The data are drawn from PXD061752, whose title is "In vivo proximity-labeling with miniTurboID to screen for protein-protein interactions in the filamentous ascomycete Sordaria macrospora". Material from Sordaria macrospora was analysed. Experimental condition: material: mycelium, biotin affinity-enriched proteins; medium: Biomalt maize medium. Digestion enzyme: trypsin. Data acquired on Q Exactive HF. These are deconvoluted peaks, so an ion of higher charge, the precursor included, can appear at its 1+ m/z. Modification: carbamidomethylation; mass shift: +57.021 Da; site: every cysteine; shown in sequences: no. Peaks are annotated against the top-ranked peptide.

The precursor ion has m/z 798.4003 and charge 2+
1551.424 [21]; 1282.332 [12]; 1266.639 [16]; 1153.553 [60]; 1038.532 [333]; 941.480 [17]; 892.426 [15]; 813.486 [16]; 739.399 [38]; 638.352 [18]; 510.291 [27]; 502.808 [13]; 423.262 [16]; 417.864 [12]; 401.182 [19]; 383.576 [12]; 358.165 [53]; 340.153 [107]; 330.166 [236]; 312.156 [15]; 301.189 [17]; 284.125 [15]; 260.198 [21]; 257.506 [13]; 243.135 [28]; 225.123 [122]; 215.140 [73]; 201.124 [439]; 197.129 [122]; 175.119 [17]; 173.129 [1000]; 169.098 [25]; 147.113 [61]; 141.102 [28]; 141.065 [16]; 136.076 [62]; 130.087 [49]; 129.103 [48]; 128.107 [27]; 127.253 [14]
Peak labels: 147.113 (y1 +K), 260.198 (y2 +I), 423.262 (y3 +Y), 510.291 (y4 +S), 638.352 (y5 +Q), 739.399 (y6 +T), 941.480 (y8 +AM), 1038.532 (y9 +P), 1153.553 (y10 +D), 1266.639 (y11 +L), 201.124 (b2 +SI), 330.166 (b3 +E), 129.103 (y1-H2O), 130.087 (y1-NH3), 312.156 (b3-H2O), 173.129 (a2), 141.102 (int(PA-CO)), 169.098 (int(PA)), 215.140 (int(IE-CO)), 225.123 (int(IE-H2O)), 243.135 (int(IE)), 284.125 (int(DPA)), 340.153 (int(ELD-H2O)), 358.165 (int(ELD)), 136.076 (Imm-Y)
Top candidate: SIELDPAMTQSYIK
Confidence: 99%
Calculated monoisotopic mass: 1594.7913 Da | Mass error: -3.3 ppm | Share of listed intensity explained: 89% | Backbone bonds with an ion: 11 of 13 | Protein: TOM70 protein (SMACR_07824, A0A8S8ZQ78) | Organism: Sordaria macrospora | Neutral mass: 1594.786 Da | Order not shown by the fragments: S1-I2, A7-M8